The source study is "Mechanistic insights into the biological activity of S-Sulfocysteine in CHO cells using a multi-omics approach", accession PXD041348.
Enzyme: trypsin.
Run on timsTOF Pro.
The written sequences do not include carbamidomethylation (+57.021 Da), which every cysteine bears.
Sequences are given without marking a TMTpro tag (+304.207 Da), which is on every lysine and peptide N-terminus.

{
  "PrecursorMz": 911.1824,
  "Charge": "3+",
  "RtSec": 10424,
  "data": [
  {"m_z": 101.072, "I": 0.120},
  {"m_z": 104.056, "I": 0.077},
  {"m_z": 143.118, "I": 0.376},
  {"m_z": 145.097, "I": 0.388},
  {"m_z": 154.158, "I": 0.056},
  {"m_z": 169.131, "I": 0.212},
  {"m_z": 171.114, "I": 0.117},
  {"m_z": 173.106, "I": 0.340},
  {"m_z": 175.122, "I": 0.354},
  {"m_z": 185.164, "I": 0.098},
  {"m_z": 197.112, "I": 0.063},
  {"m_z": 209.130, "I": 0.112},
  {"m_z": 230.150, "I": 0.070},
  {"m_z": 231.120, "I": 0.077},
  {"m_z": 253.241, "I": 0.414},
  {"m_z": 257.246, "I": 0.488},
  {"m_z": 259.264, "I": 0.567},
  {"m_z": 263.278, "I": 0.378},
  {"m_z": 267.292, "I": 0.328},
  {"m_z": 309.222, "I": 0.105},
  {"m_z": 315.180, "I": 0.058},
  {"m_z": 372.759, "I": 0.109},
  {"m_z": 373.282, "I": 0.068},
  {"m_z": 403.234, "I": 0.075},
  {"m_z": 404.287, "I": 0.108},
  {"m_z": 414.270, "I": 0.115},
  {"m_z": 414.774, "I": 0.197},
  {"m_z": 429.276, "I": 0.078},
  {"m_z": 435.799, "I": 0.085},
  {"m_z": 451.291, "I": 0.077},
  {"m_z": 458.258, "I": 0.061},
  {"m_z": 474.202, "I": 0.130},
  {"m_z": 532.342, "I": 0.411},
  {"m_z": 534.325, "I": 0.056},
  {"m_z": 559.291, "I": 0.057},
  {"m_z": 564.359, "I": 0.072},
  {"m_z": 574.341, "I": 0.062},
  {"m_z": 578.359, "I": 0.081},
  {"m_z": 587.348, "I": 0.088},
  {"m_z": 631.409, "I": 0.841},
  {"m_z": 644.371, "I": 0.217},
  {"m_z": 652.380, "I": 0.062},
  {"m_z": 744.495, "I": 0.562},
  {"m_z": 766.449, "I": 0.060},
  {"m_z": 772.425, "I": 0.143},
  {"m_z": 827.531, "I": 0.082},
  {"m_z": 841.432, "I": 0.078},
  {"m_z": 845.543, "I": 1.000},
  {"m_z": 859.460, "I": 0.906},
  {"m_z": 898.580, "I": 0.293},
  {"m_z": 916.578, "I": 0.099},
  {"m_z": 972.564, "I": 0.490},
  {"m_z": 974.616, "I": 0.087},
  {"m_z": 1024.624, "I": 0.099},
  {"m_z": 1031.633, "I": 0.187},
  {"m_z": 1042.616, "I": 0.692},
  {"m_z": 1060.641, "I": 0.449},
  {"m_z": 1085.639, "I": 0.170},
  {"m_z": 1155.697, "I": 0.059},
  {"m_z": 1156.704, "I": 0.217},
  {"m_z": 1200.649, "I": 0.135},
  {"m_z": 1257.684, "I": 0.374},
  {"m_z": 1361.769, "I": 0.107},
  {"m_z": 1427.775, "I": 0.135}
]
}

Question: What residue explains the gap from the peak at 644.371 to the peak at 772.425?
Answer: The difference is 128.054, which corresponds to glutamine (Q), residue mass 128.059.

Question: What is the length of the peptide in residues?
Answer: It contains 23 residues.

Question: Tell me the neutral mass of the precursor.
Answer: Using (m/z − 1.00728) × 3, the mass is 2730.525 Da.

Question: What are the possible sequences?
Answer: VQVLTAGSLMGLGDIISQQLVER, 99%

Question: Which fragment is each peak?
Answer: Imm-Q = 101.072, int GL-CO = 143.118, int GL = 171.114, y(1) = 175.122, y(3) = 403.234, b(1) = 404.287, b(2) = 532.342, b(3) = 631.409, y(5) = 644.371, b(4) = 744.495, y(6) = 772.425, b(5)-H2O = 827.531, b(5) = 845.543, y(7) = 859.460, b(6)-H2O = 898.580, b(6) = 916.578, y(8) = 972.564, b(8)-H2O = 1042.616, b(8) = 1060.641, y(9) = 1085.639, b(9)-H2O = 1155.697, b(9)-NH3 = 1156.704, y(10) = 1200.649, y(11) = 1257.684, b(11) = 1361.769, y(13) = 1427.775

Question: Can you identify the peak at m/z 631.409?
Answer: The peak at m/z 631.409 comes from b(3), that is, the first 3 residues (VQV), charge 1+.

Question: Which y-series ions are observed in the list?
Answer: y1, y3, y5, y6, y7, y8, y9, y10, y11 and y13.